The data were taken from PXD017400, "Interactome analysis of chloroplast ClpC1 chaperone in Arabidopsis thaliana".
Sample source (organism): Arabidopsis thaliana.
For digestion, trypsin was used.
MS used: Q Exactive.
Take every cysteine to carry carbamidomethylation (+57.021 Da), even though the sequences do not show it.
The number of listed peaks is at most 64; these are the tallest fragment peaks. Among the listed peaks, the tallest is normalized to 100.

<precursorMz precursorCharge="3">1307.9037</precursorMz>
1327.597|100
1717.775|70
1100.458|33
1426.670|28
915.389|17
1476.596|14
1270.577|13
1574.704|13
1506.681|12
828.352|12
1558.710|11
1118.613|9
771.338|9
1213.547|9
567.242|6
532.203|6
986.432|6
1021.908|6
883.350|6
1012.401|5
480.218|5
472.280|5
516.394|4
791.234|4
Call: NFYEEAEETYQAVSSNQDVGSFVGGINASGGFSSDMK - 0.90
Mods: none
Elemental formula: C168H245N43O64S
Monoisotopic mass: 3920.6959 Da
Error: -1.7 ppm
Matched intensity: 79%
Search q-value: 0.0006
Precursor neutral mass: 3920.689 Da
Residues whose order the peaks leave open: N1-E7, T9-V19, G20-F22, G31-F32, S34-K37
Marked peaks:
- 480.218: y4
- 567.242: y5
- 771.338: y7
- 828.352: y8
- 883.350: b7
- 915.389: y9
- 986.432: y10
- 1012.401: b8
- 1100.458: y11
- 1213.547: y12
- 1270.577: y13
- 1327.597: y14
- 1426.670: y15
- 1717.775: y18